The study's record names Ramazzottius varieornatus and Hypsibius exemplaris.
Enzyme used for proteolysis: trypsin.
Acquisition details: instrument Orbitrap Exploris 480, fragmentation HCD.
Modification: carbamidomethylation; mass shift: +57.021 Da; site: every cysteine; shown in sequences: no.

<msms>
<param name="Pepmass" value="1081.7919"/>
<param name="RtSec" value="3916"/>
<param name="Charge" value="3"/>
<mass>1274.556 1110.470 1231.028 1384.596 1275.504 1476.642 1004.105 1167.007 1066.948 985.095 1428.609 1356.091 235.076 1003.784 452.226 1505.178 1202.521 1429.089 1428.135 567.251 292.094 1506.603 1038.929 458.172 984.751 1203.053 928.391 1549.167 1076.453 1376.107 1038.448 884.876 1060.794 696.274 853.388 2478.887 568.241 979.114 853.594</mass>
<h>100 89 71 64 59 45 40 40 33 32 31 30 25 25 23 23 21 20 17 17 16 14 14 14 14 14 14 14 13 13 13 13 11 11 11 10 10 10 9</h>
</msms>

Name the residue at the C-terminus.
R, arginine.

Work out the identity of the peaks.
y25^2	1274.556
y21^2	1110.470
y24^2	1231.028
y27^2	1384.596
y29^2	1476.642
y22^2	1167.007
y20^2	1066.948
y26^2	1356.091
b2	235.076
y3	452.226
y23^2	1202.521
y28^2	1428.135
y4	567.251
b3	292.094
b5-H2O	458.172
y17^2	928.391
y27-NH3^2	1376.107
y19^2	1038.448
y16^2	884.876
b7	696.274

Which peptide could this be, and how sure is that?
M[Oxidation]SGPSGYSGAISGGYSGSRGGYGYTTSDDYNR (very strong, 99%)

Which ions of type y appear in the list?
y3, y4, y16, y17, y19, y20, y21, y22, y23, y24, y25, y26, y27, y28 and y29.

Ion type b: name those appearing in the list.
b2, b3 and b7.